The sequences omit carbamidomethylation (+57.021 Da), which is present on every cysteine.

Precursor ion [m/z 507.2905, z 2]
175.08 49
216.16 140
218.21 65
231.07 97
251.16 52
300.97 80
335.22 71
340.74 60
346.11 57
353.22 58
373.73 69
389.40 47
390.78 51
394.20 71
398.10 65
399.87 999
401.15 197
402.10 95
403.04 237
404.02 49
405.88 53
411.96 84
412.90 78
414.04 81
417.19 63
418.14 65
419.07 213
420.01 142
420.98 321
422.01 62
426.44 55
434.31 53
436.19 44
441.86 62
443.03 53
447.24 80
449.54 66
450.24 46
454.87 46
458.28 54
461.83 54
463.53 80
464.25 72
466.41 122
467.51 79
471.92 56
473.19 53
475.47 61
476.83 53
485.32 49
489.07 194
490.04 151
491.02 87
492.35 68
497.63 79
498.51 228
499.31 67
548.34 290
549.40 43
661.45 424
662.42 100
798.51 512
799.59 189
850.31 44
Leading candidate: SKHLTTQAK, probability 99%
Mods: none | Molecular formula: C43H76N14O14 | Observed mass: 1012.566 Da | Stretches of unproven order: S1-K2, T6-Q7, A8-K9
Fragment assignments: b(2) at 216.16 | y(2) at 218.21 | b(3)-18 at 335.22 | b(3) at 353.22 | y(7)(2+) at 399.87 | y(4) at 447.24 | b(4) at 466.41 | prec-18(2+) at 498.51 | y(5) at 548.34 | y(6) at 661.45 | y(6) M+1 at 662.42 | y(7) at 798.51 | y(7) M+1 at 799.59

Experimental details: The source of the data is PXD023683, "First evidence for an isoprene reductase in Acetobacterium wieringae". Sample details: organism: enrichment culture (Acetobacterium wieringae and Comamonas sp.); material: cells; medium: H2/bicarbonate minimal medium; treatment: isoprene; time: 10 days. The digest was prepared with trypsin. Data were collected with HCD fragmentation on Orbitrap Fusion Lumos. Expect fragment mass errors of up to 0.5 m/z.